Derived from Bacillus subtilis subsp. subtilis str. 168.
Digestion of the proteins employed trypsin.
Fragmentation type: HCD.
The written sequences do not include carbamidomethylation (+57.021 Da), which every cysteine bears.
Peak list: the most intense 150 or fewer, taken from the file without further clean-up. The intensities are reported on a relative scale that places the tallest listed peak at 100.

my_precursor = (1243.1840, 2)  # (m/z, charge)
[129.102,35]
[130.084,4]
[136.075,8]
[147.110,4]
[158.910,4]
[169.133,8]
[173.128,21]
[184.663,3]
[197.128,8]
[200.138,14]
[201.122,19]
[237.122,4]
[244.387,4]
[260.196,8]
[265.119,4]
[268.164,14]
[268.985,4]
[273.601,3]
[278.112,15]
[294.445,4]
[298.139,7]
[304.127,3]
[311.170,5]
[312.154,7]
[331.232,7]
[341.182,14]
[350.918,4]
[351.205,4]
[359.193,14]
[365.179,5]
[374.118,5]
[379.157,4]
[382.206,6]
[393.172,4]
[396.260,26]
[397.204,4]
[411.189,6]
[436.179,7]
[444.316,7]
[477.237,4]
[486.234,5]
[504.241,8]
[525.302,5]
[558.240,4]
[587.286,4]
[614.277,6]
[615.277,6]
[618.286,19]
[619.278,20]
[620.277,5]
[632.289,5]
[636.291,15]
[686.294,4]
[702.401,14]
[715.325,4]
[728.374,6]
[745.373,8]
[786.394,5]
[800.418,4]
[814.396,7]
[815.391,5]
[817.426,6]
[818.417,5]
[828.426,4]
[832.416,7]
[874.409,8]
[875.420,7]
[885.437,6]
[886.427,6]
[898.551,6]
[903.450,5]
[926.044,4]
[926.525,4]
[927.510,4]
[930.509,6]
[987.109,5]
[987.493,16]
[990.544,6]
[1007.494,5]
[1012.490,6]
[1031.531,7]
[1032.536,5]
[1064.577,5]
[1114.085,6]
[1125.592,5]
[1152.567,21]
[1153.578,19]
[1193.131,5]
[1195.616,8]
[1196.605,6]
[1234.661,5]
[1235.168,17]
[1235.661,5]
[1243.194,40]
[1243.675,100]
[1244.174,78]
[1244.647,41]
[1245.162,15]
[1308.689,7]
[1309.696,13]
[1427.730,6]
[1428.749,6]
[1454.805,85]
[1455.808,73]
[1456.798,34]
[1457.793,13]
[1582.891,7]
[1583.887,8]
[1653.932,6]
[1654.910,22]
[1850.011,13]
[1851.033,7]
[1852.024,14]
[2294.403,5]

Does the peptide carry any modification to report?
No, nothing to report.

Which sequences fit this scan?
- TVGTYNPVAKPAEVKIDEELALK (firm)

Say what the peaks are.
129.102 y1-H2O, 130.084 y1-NH3, 136.075 Imm-Y, 147.110 y1, 173.128 a2, 201.122 b2, 260.196 y2, 268.164 int. PVA, 298.139 int. PAE, 311.170 int. NPV, 331.232 y3, 341.182 b4-H2O, 359.193 b4, 374.118 int. DEE, 379.157 int. TYN, 382.206 int. NPVA, 396.260 int. PVAK, 397.204 int. PAEV, 436.179 int. GTYN, 444.316 y4, 504.241 b5-H2O, 525.302 int. PAEVK, 618.286 b6-H2O, 619.278 b6-NH3, 620.277 b6-NH3 13C, 636.291 b6, 702.401 y6, 814.396 b8-H2O, 817.426 y7, 832.416 b8, 885.437 b9-H2O, 886.427 b9-NH3, 903.450 b9, 930.509 y8, 1234.661 precursor-NH3^2+, 1427.730 b14, 1454.805 y13, 1455.808 y13 13C, 1582.891 y14, 1583.887 y14 13C, 1653.932 y15

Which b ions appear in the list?
b2, b4, b6, b8, b9 and b14.